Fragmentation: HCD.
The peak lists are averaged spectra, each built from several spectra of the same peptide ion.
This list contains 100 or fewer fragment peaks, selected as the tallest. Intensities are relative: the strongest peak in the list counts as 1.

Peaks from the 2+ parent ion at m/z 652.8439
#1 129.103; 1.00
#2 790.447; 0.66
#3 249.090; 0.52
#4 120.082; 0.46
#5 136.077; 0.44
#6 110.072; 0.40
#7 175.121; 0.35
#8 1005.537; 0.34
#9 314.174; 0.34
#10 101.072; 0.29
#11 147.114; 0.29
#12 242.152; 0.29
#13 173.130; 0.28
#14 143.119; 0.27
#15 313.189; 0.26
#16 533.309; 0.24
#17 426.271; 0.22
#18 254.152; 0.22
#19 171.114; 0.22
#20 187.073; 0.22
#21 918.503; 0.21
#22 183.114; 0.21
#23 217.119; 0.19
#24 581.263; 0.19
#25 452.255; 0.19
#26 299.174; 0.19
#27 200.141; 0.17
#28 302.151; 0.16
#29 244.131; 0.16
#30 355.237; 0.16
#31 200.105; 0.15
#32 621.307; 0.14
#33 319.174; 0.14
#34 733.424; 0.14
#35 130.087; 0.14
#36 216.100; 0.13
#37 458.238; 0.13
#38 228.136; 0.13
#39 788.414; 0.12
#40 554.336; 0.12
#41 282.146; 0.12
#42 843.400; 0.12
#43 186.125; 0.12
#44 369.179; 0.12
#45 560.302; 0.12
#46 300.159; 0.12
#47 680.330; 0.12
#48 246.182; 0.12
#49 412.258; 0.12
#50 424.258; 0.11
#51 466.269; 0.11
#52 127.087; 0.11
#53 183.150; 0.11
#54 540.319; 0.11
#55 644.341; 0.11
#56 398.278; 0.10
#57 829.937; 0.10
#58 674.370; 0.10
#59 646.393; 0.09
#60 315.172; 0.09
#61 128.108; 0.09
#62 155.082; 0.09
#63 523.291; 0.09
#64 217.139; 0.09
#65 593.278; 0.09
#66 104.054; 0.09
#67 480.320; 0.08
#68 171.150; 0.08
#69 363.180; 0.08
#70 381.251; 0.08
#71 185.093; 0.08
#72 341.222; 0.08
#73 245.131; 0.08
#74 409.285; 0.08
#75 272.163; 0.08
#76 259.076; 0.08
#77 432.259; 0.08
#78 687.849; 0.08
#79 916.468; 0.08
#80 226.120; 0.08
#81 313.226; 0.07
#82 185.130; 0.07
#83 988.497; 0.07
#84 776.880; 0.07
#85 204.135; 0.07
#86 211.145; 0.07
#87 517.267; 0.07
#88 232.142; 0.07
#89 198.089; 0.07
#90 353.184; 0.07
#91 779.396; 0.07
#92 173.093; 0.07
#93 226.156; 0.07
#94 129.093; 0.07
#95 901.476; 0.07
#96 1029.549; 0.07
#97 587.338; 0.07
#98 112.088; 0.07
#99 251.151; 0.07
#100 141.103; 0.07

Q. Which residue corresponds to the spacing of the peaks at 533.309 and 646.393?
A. The step is 113.084; leucine or isoleucine (L/I) has residue mass 113.084 and matches it.

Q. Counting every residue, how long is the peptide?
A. Residue count: 13.

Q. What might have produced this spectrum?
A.
1. EGLSQGSITLSGR | 99%

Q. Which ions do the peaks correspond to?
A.
m/z 101.072: imm Q
m/z 112.088: imm R-NH3
m/z 175.121: y1
m/z 187.073: b2
m/z 232.142: y2
m/z 272.163: a3
m/z 282.146: b3-H2O
m/z 300.159: b3
m/z 302.151: y3-NH3
m/z 319.174: y3
m/z 369.179: b4-H2O
m/z 432.259: y4
m/z 533.309: y5
m/z 644.341: p-NH3 2+
m/z 646.393: y6
m/z 733.424: y7
m/z 790.447: y8
m/z 901.476: y9-NH3
m/z 918.503: y9
m/z 1005.537: y10

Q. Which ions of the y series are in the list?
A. y1, y2, y3, y4, y5, y6, y7, y8, y9 and y10.